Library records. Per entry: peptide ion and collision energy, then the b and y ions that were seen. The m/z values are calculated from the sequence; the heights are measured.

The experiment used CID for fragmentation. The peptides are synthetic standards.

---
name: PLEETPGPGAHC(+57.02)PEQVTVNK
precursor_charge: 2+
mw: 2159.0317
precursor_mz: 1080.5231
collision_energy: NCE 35
ions:
- {MZ: 340.187, y: 4, assignment: "b3"}
- {MZ: 360.224, y: 6, assignment: "y3"}
- {MZ: 461.272, y: 15, assignment: "y4"}
- {MZ: 469.229, y: 10, assignment: "b4"}
- {MZ: 560.340, y: 5, assignment: "y5"}
- {MZ: 570.277, y: 17, assignment: "b5"}
- {MZ: 606.296, y: 1, assignment: "y10 2+"}
- {MZ: 667.330, y: 1, assignment: "b6"}
- {MZ: 670.325, y: 3, assignment: "y12 2+"}
- {MZ: 672.306, y: 1, assignment: "b13 2+"}
- {MZ: 688.399, y: 7, assignment: "y6"}
- {MZ: 718.851, y: 4, assignment: "y13 2+"}
- {MZ: 724.351, y: 6, assignment: "b7"}
- {MZ: 736.827, y: 3, assignment: "b14 2+"}
- {MZ: 747.362, y: 10, assignment: "y14 2+"}
- {MZ: 795.888, y: 50, assignment: "y15 2+"}
- {MZ: 800.857, y: 5, assignment: "b15 2+"}
- {MZ: 817.441, y: 4, assignment: "y7"}
- {MZ: 821.404, y: 2, assignment: "b8"}
- {MZ: 846.412, y: 21, assignment: "y16 2+"}
- {MZ: 878.425, y: 2, assignment: "b9"}
- {MZ: 910.933, y: 12, assignment: "y17 2+"}
- {MZ: 914.494, y: 39, assignment: "y8"}
- {MZ: 949.463, y: 10, assignment: "b10"}
- {MZ: 950.449, y: 11, assignment: "b18 2+"}
- {MZ: 975.455, y: 19, assignment: "y18 2+"}
- {MZ: 1007.470, y: 28, assignment: "b19 2+"}
- {MZ: 1074.525, y: 1, assignment: "y9"}
- {MZ: 1086.521, y: 6, assignment: "b11"}
- {MZ: 1211.584, y: 24, assignment: "y10"}
- {MZ: 1246.552, y: 33, assignment: "b12"}
- {MZ: 1282.621, y: 8, assignment: "y11"}
- {MZ: 1339.642, y: 3, assignment: "y12"}
- {MZ: 1343.605, y: 1, assignment: "b13"}
- {MZ: 1436.695, y: 25, assignment: "y13"}
- {MZ: 1472.647, y: 15, assignment: "b14"}
- {MZ: 1493.717, y: 9, assignment: "y14"}
- {MZ: 1590.769, y: 100, assignment: "y15"}
- {MZ: 1600.706, y: 7, assignment: "b15"}
- {MZ: 1691.817, y: 9, assignment: "y16"}
- {MZ: 1699.774, y: 22, assignment: "b16"}
- {MZ: 1800.822, y: 8, assignment: "b17"}
- {MZ: 1820.860, y: 1, assignment: "y17"}
- {MZ: 1899.891, y: 13, assignment: "b18"}

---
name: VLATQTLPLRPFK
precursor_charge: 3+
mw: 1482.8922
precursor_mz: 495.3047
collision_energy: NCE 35
ions:
- {MZ: 147.113, y: 1, assignment: "y1"}
- {MZ: 213.160, y: 100, assignment: "b2"}
- {MZ: 274.171, y: 1, assignment: "y4 2+"}
- {MZ: 284.197, y: 14, assignment: "b3"}
- {MZ: 294.181, y: 1, assignment: "y2"}
- {MZ: 330.713, y: 1, assignment: "y5 2+"}
- {MZ: 379.240, y: 22, assignment: "y6 2+"}
- {MZ: 385.245, y: 6, assignment: "b4"}
- {MZ: 391.234, y: 2, assignment: "y3"}
- {MZ: 435.782, y: 9, assignment: "y7 2+"}
- {MZ: 486.305, y: 10, assignment: "y8 2+"}
- {MZ: 513.303, y: 4, assignment: "b5"}
- {MZ: 547.335, y: 1, assignment: "y4"}
- {MZ: 547.340, y: 1, assignment: "b10 2+"}
- {MZ: 550.335, y: 26, assignment: "y9 2+"}
- {MZ: 600.859, y: 81, assignment: "y10 2+"}
- {MZ: 614.351, y: 5, assignment: "b6"}
- {MZ: 660.419, y: 2, assignment: "y5"}
- {MZ: 669.401, y: 2, assignment: "b12 2+"}
- {MZ: 692.919, y: 73, assignment: "y12 2+"}
- {MZ: 727.435, y: 2, assignment: "b7"}
- {MZ: 757.472, y: 19, assignment: "y6"}
- {MZ: 870.556, y: 1, assignment: "y7"}
- {MZ: 971.604, y: 1, assignment: "y8"}
- {MZ: 1099.662, y: 1, assignment: "y9"}

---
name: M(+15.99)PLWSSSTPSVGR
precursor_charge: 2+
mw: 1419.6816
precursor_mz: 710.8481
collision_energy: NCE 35
ions:
- {MZ: 232.140, y: 4, assignment: "y2"}
- {MZ: 245.095, y: 8, assignment: "b2"}
- {MZ: 331.209, y: 1, assignment: "y3"}
- {MZ: 352.190, y: 1, assignment: "y7 2+"}
- {MZ: 358.180, y: 17, assignment: "b3"}
- {MZ: 418.241, y: 3, assignment: "y4"}
- {MZ: 439.222, y: 1, assignment: "y9 2+"}
- {MZ: 515.294, y: 53, assignment: "y5"}
- {MZ: 532.262, y: 2, assignment: "y10 2+"}
- {MZ: 544.259, y: 22, assignment: "b4"}
- {MZ: 588.804, y: 7, assignment: "y11 2+"}
- {MZ: 616.341, y: 17, assignment: "y6"}
- {MZ: 631.291, y: 8, assignment: "b5"}
- {MZ: 637.330, y: 3, assignment: "y12 2+"}
- {MZ: 703.373, y: 10, assignment: "y7"}
- {MZ: 718.323, y: 1, assignment: "b6"}
- {MZ: 790.405, y: 29, assignment: "y8"}
- {MZ: 805.355, y: 2, assignment: "b7"}
- {MZ: 877.437, y: 100, assignment: "y9"}
- {MZ: 906.403, y: 5, assignment: "b8"}
- {MZ: 1003.455, y: 1, assignment: "b9"}
- {MZ: 1063.517, y: 63, assignment: "y10"}
- {MZ: 1090.487, y: 1, assignment: "b10"}
- {MZ: 1176.601, y: 10, assignment: "y11"}
- {MZ: 1189.556, y: 2, assignment: "b11"}
- {MZ: 1246.577, y: 1, assignment: "b12"}
- {MZ: 1273.654, y: 2, assignment: "y12"}

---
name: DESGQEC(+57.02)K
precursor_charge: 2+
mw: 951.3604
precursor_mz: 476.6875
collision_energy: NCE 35
ions:
- {MZ: 147.113, y: 4, assignment: "y1"}
- {MZ: 245.077, y: 45, assignment: "b2"}
- {MZ: 307.143, y: 8, assignment: "y2"}
- {MZ: 311.137, y: 1, assignment: "y5 2+"}
- {MZ: 332.109, y: 12, assignment: "b3"}
- {MZ: 354.653, y: 46, assignment: "y6 2+"}
- {MZ: 389.130, y: 6, assignment: "b4"}
- {MZ: 419.174, y: 28, assignment: "y7 2+"}
- {MZ: 436.186, y: 17, assignment: "y3"}
- {MZ: 517.189, y: 4, assignment: "b5"}
- {MZ: 564.245, y: 5, assignment: "y4"}
- {MZ: 621.266, y: 20, assignment: "y5"}
- {MZ: 646.231, y: 4, assignment: "b6"}
- {MZ: 708.298, y: 100, assignment: "y6"}
- {MZ: 806.262, y: 10, assignment: "b7"}
- {MZ: 837.341, y: 8, assignment: "y7"}

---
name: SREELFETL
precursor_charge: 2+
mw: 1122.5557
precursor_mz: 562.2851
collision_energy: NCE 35
ions:
- {MZ: 233.150, y: 14, assignment: "y2"}
- {MZ: 244.140, y: 3, assignment: "b2"}
- {MZ: 308.158, y: 2, assignment: "b5 2+"}
- {MZ: 362.192, y: 9, assignment: "y3"}
- {MZ: 373.183, y: 3, assignment: "b3"}
- {MZ: 446.214, y: 3, assignment: "b7 2+"}
- {MZ: 496.738, y: 100, assignment: "b8 2+"}
- {MZ: 502.226, y: 5, assignment: "b4"}
- {MZ: 509.261, y: 16, assignment: "y4"}
- {MZ: 615.310, y: 13, assignment: "b5"}
- {MZ: 622.345, y: 2, assignment: "y5"}
- {MZ: 751.387, y: 3, assignment: "y6"}
- {MZ: 762.378, y: 19, assignment: "b6"}
- {MZ: 880.430, y: 3, assignment: "y7"}
- {MZ: 891.421, y: 34, assignment: "b7"}
- {MZ: 992.468, y: 13, assignment: "b8"}

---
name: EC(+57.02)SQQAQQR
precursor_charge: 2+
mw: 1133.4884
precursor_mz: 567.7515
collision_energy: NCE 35
ions:
- {MZ: 175.119, y: 38, assignment: "y1"}
- {MZ: 290.081, y: 19, assignment: "b2"}
- {MZ: 303.178, y: 28, assignment: "y2"}
- {MZ: 379.699, y: 24, assignment: "y6 2+"}
- {MZ: 423.215, y: 59, assignment: "y7 2+"}
- {MZ: 431.236, y: 100, assignment: "y3"}
- {MZ: 502.273, y: 90, assignment: "y4"}
- {MZ: 503.230, y: 29, assignment: "y8 2+"}
- {MZ: 505.171, y: 33, assignment: "b4"}
- {MZ: 630.332, y: 63, assignment: "y5"}
- {MZ: 633.230, y: 10, assignment: "b5"}
- {MZ: 704.267, y: 24, assignment: "b6"}
- {MZ: 758.390, y: 10, assignment: "y6"}
- {MZ: 845.422, y: 18, assignment: "y7"}
- {MZ: 960.384, y: 12, assignment: "b8"}
- {MZ: 1005.453, y: 8, assignment: "y8"}

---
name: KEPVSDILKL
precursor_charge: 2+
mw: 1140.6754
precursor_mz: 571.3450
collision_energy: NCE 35
ions:
- {MZ: 258.145, y: 8, assignment: "b2"}
- {MZ: 260.197, y: 11, assignment: "y2"}
- {MZ: 271.153, y: 1, assignment: "b5 2+"}
- {MZ: 301.200, y: 1, assignment: "y5 2+"}
- {MZ: 355.198, y: 1, assignment: "b3"}
- {MZ: 373.281, y: 3, assignment: "y3"}
- {MZ: 385.208, y: 1, assignment: "b7 2+"}
- {MZ: 441.750, y: 1, assignment: "b8 2+"}
- {MZ: 442.776, y: 11, assignment: "y8 2+"}
- {MZ: 454.266, y: 5, assignment: "b4"}
- {MZ: 486.365, y: 12, assignment: "y4"}
- {MZ: 541.298, y: 2, assignment: "b5"}
- {MZ: 601.392, y: 2, assignment: "y5"}
- {MZ: 656.325, y: 13, assignment: "b6"}
- {MZ: 688.424, y: 7, assignment: "y6"}
- {MZ: 769.409, y: 9, assignment: "b7"}
- {MZ: 787.492, y: 2, assignment: "y7"}
- {MZ: 882.493, y: 52, assignment: "b8"}
- {MZ: 884.545, y: 100, assignment: "y8"}
- {MZ: 1010.588, y: 3, assignment: "b9"}
- {MZ: 1013.588, y: 22, assignment: "y9"}

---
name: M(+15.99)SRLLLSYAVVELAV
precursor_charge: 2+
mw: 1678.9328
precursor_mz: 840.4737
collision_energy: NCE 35
ions:
- {MZ: 302.207, y: 3, assignment: "y3"}
- {MZ: 409.234, y: 2, assignment: "b7 2+"}
- {MZ: 431.250, y: 4, assignment: "y4"}
- {MZ: 504.260, y: 1, assignment: "b4"}
- {MZ: 526.284, y: 1, assignment: "b9 2+"}
- {MZ: 530.318, y: 4, assignment: "y5"}
- {MZ: 575.818, y: 14, assignment: "b10 2+"}
- {MZ: 617.344, y: 3, assignment: "b5"}
- {MZ: 625.352, y: 10, assignment: "b11 2+"}
- {MZ: 629.387, y: 2, assignment: "y6"}
- {MZ: 689.874, y: 34, assignment: "b12 2+"}
- {MZ: 700.424, y: 4, assignment: "y7"}
- {MZ: 723.440, y: 100, assignment: "y13 2+"}
- {MZ: 730.428, y: 7, assignment: "b6"}
- {MZ: 746.416, y: 46, assignment: "b13 2+"}
- {MZ: 766.956, y: 5, assignment: "y14 2+"}
- {MZ: 781.934, y: 98, assignment: "b14 2+"}
- {MZ: 817.460, y: 12, assignment: "b7"}
- {MZ: 863.487, y: 1, assignment: "y8"}
- {MZ: 950.519, y: 2, assignment: "y9"}
- {MZ: 980.523, y: 4, assignment: "b8"}
- {MZ: 1051.560, y: 5, assignment: "b9"}
- {MZ: 1063.603, y: 2, assignment: "y10"}
- {MZ: 1150.629, y: 13, assignment: "b10"}
- {MZ: 1176.688, y: 1, assignment: "y11"}
- {MZ: 1249.697, y: 12, assignment: "b11"}
- {MZ: 1378.740, y: 5, assignment: "b12"}
- {MZ: 1562.861, y: 1, assignment: "b14"}

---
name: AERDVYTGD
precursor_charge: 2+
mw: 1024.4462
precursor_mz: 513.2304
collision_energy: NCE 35
ions:
- {MZ: 191.066, y: 38, assignment: "y2"}
- {MZ: 201.087, y: 2, assignment: "b2"}
- {MZ: 286.145, y: 1, assignment: "b5 2+"}
- {MZ: 292.114, y: 48, assignment: "y3"}
- {MZ: 357.188, y: 4, assignment: "b3"}
- {MZ: 367.677, y: 1, assignment: "b6 2+"}
- {MZ: 413.190, y: 1, assignment: "y7 2+"}
- {MZ: 418.201, y: 14, assignment: "b7 2+"}
- {MZ: 446.712, y: 43, assignment: "b8 2+"}
- {MZ: 455.177, y: 36, assignment: "y4"}
- {MZ: 472.215, y: 5, assignment: "b4"}
- {MZ: 477.712, y: 1, assignment: "y8 2+"}
- {MZ: 554.246, y: 2, assignment: "y5"}
- {MZ: 571.283, y: 48, assignment: "b5"}
- {MZ: 669.273, y: 2, assignment: "y6"}
- {MZ: 734.347, y: 100, assignment: "b6"}
- {MZ: 825.374, y: 5, assignment: "y7"}
- {MZ: 835.394, y: 88, assignment: "b7"}
- {MZ: 892.416, y: 12, assignment: "b8"}
- {MZ: 954.416, y: 1, assignment: "y8"}

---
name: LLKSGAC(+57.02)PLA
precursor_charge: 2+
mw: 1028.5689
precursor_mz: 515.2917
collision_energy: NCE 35
ions:
- {MZ: 203.139, y: 2, assignment: "y2"}
- {MZ: 227.175, y: 20, assignment: "b2"}
- {MZ: 250.166, y: 1, assignment: "b5 2+"}
- {MZ: 300.192, y: 40, assignment: "y3"}
- {MZ: 355.270, y: 6, assignment: "b3"}
- {MZ: 365.699, y: 3, assignment: "b7 2+"}
- {MZ: 402.208, y: 2, assignment: "y8 2+"}
- {MZ: 414.226, y: 17, assignment: "b8 2+"}
- {MZ: 442.302, y: 7, assignment: "b4"}
- {MZ: 458.750, y: 5, assignment: "y9 2+"}
- {MZ: 460.222, y: 19, assignment: "y4"}
- {MZ: 470.768, y: 100, assignment: "b9 2+"}
- {MZ: 499.324, y: 6, assignment: "b5"}
- {MZ: 531.260, y: 2, assignment: "y5"}
- {MZ: 570.361, y: 19, assignment: "b6"}
- {MZ: 588.281, y: 3, assignment: "y6"}
- {MZ: 675.313, y: 31, assignment: "y7"}
- {MZ: 730.392, y: 63, assignment: "b7"}
- {MZ: 803.408, y: 87, assignment: "y8"}
- {MZ: 827.444, y: 9, assignment: "b8"}
- {MZ: 916.492, y: 4, assignment: "y9"}
- {MZ: 940.528, y: 1, assignment: "b9"}

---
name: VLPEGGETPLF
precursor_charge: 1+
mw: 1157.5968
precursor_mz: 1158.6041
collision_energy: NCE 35
ions:
- {MZ: 376.223, y: 2, assignment: "y3"}
- {MZ: 439.255, y: 1, assignment: "b4"}
- {MZ: 477.271, y: 5, assignment: "y4"}
- {MZ: 496.277, y: 1, assignment: "b5"}
- {MZ: 553.298, y: 13, assignment: "b6"}
- {MZ: 606.313, y: 1, assignment: "y5"}
- {MZ: 663.335, y: 1, assignment: "y6"}
- {MZ: 682.341, y: 6, assignment: "b7"}
- {MZ: 720.356, y: 6, assignment: "y7"}
- {MZ: 783.388, y: 41, assignment: "b8"}
- {MZ: 849.399, y: 1, assignment: "y8"}
- {MZ: 880.441, y: 2, assignment: "b9"}
- {MZ: 946.452, y: 100, assignment: "y9"}
- {MZ: 993.525, y: 26, assignment: "b10"}
- {MZ: 1059.536, y: 1, assignment: "y10"}

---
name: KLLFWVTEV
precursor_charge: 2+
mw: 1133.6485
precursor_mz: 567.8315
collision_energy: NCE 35
ions:
- {MZ: 242.186, y: 3, assignment: "b2"}
- {MZ: 247.129, y: 18, assignment: "y2"}
- {MZ: 348.177, y: 50, assignment: "y3"}
- {MZ: 355.270, y: 29, assignment: "b3"}
- {MZ: 394.247, y: 2, assignment: "b6 2+"}
- {MZ: 444.771, y: 5, assignment: "b7 2+"}
- {MZ: 447.245, y: 67, assignment: "y4"}
- {MZ: 502.339, y: 77, assignment: "b4"}
- {MZ: 509.292, y: 61, assignment: "b8 2+"}
- {MZ: 633.324, y: 57, assignment: "y5"}
- {MZ: 688.418, y: 96, assignment: "b5"}
- {MZ: 780.393, y: 30, assignment: "y6"}
- {MZ: 787.487, y: 100, assignment: "b6"}
- {MZ: 888.534, y: 60, assignment: "b7"}
- {MZ: 893.477, y: 6, assignment: "y7"}
- {MZ: 1006.561, y: 1, assignment: "y8"}
- {MZ: 1017.577, y: 90, assignment: "b8"}

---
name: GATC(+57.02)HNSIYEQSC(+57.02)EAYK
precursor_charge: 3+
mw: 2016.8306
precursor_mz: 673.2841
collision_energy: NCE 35
ions:
- {MZ: 191.110, y: 1, assignment: "y3 2+"}
- {MZ: 230.114, y: 1, assignment: "b3"}
- {MZ: 264.105, y: 1, assignment: "b5 2+"}
- {MZ: 310.176, y: 24, assignment: "y2"}
- {MZ: 321.127, y: 1, assignment: "b6 2+"}
- {MZ: 335.647, y: 2, assignment: "y5 2+"}
- {MZ: 379.163, y: 4, assignment: "y6 2+"}
- {MZ: 381.213, y: 19, assignment: "y3"}
- {MZ: 390.144, y: 2, assignment: "b4"}
- {MZ: 421.185, y: 25, assignment: "b8 2+"}
- {MZ: 443.192, y: 14, assignment: "y7 2+"}
- {MZ: 502.716, y: 21, assignment: "b9 2+"}
- {MZ: 507.713, y: 12, assignment: "y8 2+"}
- {MZ: 510.256, y: 15, assignment: "y4"}
- {MZ: 527.203, y: 7, assignment: "b5"}
- {MZ: 567.238, y: 66, assignment: "b10 2+"}
- {MZ: 589.245, y: 83, assignment: "y9 2+"}
- {MZ: 631.267, y: 89, assignment: "b11 2+"}
- {MZ: 641.246, y: 7, assignment: "b6"}
- {MZ: 645.787, y: 6, assignment: "y10 2+"}
- {MZ: 674.783, y: 1, assignment: "b12 2+"}
- {MZ: 689.303, y: 1, assignment: "y11 2+"}
- {MZ: 728.278, y: 12, assignment: "b7"}
- {MZ: 746.325, y: 7, assignment: "y12 2+"}
- {MZ: 754.798, y: 10, assignment: "b13 2+"}
- {MZ: 757.319, y: 100, assignment: "y6"}
- {MZ: 819.320, y: 19, assignment: "b14 2+"}
- {MZ: 841.362, y: 87, assignment: "b8"}
- {MZ: 854.838, y: 60, assignment: "b15 2+"}
- {MZ: 885.377, y: 66, assignment: "y7"}
- {MZ: 894.869, y: 1, assignment: "y14 2+"}
- {MZ: 936.370, y: 95, assignment: "b16 2+"}
- {MZ: 945.393, y: 9, assignment: "y15 2+"}
- {MZ: 1004.425, y: 33, assignment: "b9"}
- {MZ: 1014.420, y: 36, assignment: "y8"}
- {MZ: 1133.468, y: 14, assignment: "b10"}
- {MZ: 1177.483, y: 32, assignment: "y9"}
- {MZ: 1261.527, y: 2, assignment: "b11"}
- {MZ: 1290.567, y: 1, assignment: "y10"}
- {MZ: 1348.559, y: 1, assignment: "b12"}
- {MZ: 1377.599, y: 1, assignment: "y11"}

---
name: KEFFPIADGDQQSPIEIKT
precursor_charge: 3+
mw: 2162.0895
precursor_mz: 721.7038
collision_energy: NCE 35
ions:
- {MZ: 248.160, y: 11, assignment: "y2"}
- {MZ: 258.145, y: 1, assignment: "b2"}
- {MZ: 302.189, y: 1, assignment: "y5 2+"}
- {MZ: 325.171, y: 1, assignment: "b5 2+"}
- {MZ: 361.245, y: 5, assignment: "y3"}
- {MZ: 394.232, y: 1, assignment: "y7 2+"}
- {MZ: 405.213, y: 1, assignment: "b3"}
- {MZ: 417.231, y: 1, assignment: "b7 2+"}
- {MZ: 458.261, y: 1, assignment: "y8 2+"}
- {MZ: 490.287, y: 5, assignment: "y4"}
- {MZ: 503.256, y: 1, assignment: "b9 2+"}
- {MZ: 522.290, y: 2, assignment: "y9 2+"}
- {MZ: 552.282, y: 9, assignment: "b4"}
- {MZ: 560.769, y: 1, assignment: "b10 2+"}
- {MZ: 579.804, y: 1, assignment: "y10 2+"}
- {MZ: 603.371, y: 3, assignment: "y5"}
- {MZ: 608.314, y: 1, assignment: "y11 2+"}
- {MZ: 624.798, y: 7, assignment: "b11 2+"}
- {MZ: 649.334, y: 2, assignment: "b5"}
- {MZ: 665.828, y: 7, assignment: "y12 2+"}
- {MZ: 688.828, y: 9, assignment: "b12 2+"}
- {MZ: 700.424, y: 11, assignment: "y6"}
- {MZ: 701.346, y: 8, assignment: "y13 2+"}
- {MZ: 732.344, y: 3, assignment: "b13 2+"}
- {MZ: 757.888, y: 1, assignment: "y14 2+"}
- {MZ: 762.419, y: 4, assignment: "b6"}
- {MZ: 780.870, y: 1, assignment: "b14 2+"}
- {MZ: 787.456, y: 10, assignment: "y7"}
- {MZ: 806.415, y: 10, assignment: "y15 2+"}
- {MZ: 833.456, y: 6, assignment: "b7"}
- {MZ: 837.412, y: 10, assignment: "b15 2+"}
- {MZ: 879.949, y: 2, assignment: "y16 2+"}
- {MZ: 901.933, y: 20, assignment: "b16 2+"}
- {MZ: 915.515, y: 5, assignment: "y8"}
- {MZ: 948.483, y: 2, assignment: "b8"}
- {MZ: 953.483, y: 1, assignment: "y17 2+"}
- {MZ: 958.475, y: 100, assignment: "b17 2+"}
- {MZ: 1005.504, y: 2, assignment: "b9"}
- {MZ: 1018.005, y: 1, assignment: "y18 2+"}
- {MZ: 1022.523, y: 4, assignment: "b18 2+"}
- {MZ: 1043.573, y: 1, assignment: "y9"}
- {MZ: 1120.531, y: 1, assignment: "b10"}
- {MZ: 1158.600, y: 1, assignment: "y10"}
- {MZ: 1215.622, y: 1, assignment: "y11"}
- {MZ: 1248.589, y: 1, assignment: "b11"}
- {MZ: 1330.649, y: 1, assignment: "y12"}
- {MZ: 1376.648, y: 1, assignment: "b12"}
- {MZ: 1401.686, y: 1, assignment: "y13"}
- {MZ: 1463.680, y: 1, assignment: "b13"}